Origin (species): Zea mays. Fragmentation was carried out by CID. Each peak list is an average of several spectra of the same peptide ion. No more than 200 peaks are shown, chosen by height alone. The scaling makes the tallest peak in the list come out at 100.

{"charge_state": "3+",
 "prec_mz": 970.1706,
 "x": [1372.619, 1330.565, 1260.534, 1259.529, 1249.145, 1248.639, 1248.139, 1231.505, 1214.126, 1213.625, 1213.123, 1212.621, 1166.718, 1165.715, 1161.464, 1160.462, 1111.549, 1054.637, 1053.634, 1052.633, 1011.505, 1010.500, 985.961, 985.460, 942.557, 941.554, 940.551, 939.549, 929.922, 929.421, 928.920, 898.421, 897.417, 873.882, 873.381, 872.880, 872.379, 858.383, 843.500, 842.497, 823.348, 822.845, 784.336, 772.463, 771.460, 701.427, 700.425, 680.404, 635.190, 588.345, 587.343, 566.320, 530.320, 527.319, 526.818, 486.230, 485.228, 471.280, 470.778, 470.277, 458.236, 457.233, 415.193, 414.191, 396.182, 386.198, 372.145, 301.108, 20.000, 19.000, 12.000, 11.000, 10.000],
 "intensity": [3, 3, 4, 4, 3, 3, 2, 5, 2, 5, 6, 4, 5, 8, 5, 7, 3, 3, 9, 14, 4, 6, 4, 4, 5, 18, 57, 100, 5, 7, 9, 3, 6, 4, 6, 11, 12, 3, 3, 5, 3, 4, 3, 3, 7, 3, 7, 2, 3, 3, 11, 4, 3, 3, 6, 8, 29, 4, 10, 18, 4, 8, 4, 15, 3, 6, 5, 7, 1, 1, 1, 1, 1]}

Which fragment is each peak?
530.32,y(5)
587.34,y(6)
700.43,y(7)
771.46,y(8)
842.50,y(9)
939.55,y(10)
470.28,y(10)++
1052.63,y(11)
526.82,y(11)++
1165.72,y(12)
1212.62,y(23)++
1248.14,y(24)++
301.11,b(4)
414.19,b(5)
485.23,b(6)
784.34,b(9)
897.42,b(10)
1010.50,b(11)
1111.55,b(12)
396.18,b(5)-H2O
386.20,a(5)
457.23,a(6)
415.19,b(5) isotope
458.24,a(6) isotope
470.78,y(10)++ isotope
471.28,y(10)++ 2nd isotope
486.23,b(6) isotope
527.32,y(11)++ isotope
588.35,y(6) isotope
701.43,y(7) isotope
772.46,y(8) isotope
843.50,y(9) isotope
898.42,b(10) isotope
940.55,y(10) isotope
941.55,y(10) 2nd isotope
942.56,y(10) 3rd isotope
1011.51,b(11) isotope
1053.63,y(11) isotope
1054.64,y(11) 2nd isotope
1166.72,y(12) isotope
1213.12,y(23)++ isotope
1213.63,y(23)++ 2nd isotope
1214.13,y(23)++ 3rd isotope
1248.64,y(24)++ isotope
1249.15,y(24)++ 2nd isotope

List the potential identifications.
GGDAIAPDSLLTEEC[Carbamidomethyl]DVLIPAALGGVINK
How sure: 99%